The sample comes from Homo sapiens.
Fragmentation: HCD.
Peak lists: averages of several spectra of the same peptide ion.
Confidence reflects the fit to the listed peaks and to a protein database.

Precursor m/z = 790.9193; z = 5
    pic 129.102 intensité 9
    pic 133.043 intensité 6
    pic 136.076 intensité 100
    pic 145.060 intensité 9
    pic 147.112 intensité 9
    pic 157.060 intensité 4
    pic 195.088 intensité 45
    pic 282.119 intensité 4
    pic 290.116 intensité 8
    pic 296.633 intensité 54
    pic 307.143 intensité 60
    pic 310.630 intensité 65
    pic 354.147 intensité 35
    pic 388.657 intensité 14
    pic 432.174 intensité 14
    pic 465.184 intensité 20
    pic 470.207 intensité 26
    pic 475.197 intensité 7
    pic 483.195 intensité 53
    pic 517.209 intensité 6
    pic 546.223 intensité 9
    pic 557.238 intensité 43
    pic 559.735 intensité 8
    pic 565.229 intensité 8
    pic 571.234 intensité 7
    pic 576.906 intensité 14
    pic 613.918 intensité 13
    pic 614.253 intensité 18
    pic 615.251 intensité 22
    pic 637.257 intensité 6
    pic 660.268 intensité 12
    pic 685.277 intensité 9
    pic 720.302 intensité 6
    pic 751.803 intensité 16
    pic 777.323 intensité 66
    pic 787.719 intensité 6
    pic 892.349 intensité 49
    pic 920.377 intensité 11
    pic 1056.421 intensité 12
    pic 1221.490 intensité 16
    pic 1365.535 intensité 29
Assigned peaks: 147.112: y1+, 307.143: y2+, 470.207: y3+, 557.238: y4+, 720.302: y5+, 777.323: y6+, 892.349: y7+, 1221.490: y11+, 1365.535: y13+, 751.803: y14++, 1056.421: y20++, 195.088: b2+, 282.119: b3+, 483.195: b6+, 310.630: b7++, 354.147: b8++, 615.251: b13++, 475.197: b15+++, 571.234: b19+++, 920.377: b20++, 613.918: b20+++, 129.102: y1-H2O+, 290.116: y2-NH3+, 465.184: b6-H2O+, 388.657: b9-H2O++, 432.174: b10-H2O++, 145.060: internal-GS, 133.043: C(cam) immonium, 136.076: Y immonium, 614.253: b20+++ iso1
Proposed sequence: HGSGSGHSSSYGQHGSGSGQSSGYSQHGSGSGQDGYSYC(cam)K (prob. 90%)
Molecular formula: C158H224N54O65S
Theoretical neutral mass: 3949.5603 Da
Bond coverage: 19 of 39
Order taken from the database: H1-G2, G4-G6, S9-Q13, H14-G15, S16-G19, S21-Q26, G28-S29, G30-Q33